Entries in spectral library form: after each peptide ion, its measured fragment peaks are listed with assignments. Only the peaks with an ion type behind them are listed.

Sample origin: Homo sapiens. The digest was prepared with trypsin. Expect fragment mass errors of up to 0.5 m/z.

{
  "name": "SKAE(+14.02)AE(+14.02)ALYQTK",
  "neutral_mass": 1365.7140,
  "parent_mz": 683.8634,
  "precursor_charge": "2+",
  "peakList": [[129.2, 100, "y1-H2O"], [136.1, 8, "imm Y"], [147.1, 5, "y1"], [198.1, 11, "b2-H2O"], [216.2, 43, "b2"], [230.2, 5, "y2-H2O"], [248.2, 11, "y2"], [269.2, 16, "b3-H2O"], [287.3, 19, "b3"], [358.3, 10, "y3-H2O or b7++"], [376.3, 7, "y3"], [430.3, 7, "b4"], [484.4, 9, "b5-NH3"], [501.2, 6, "b5"], [539.4, 18, "y4"], [640.4, 7, "y11++"], [644.5, 6, "b6"], [652.4, 12, "y5"], [653.5, 5, "y5 iso1"], [723.5, 14, "y6"], [724.4, 4, "y6 iso1"], [828.5, 5, "b8"], [866.6, 17, "y7"], [867.6, 7, "y7 iso1"], [937.6, 22, "y8"], [938.6, 10, "y8 iso1"], [991.6, 6, "b9"], [1080.7, 27, "y9"], [1081.6, 14, "y9 iso1"], [1134.6, 6, "y10-NH3"], [1151.7, 56, "y10"], [1152.7, 30, "y10 iso1"]]
}
Match probability: 90%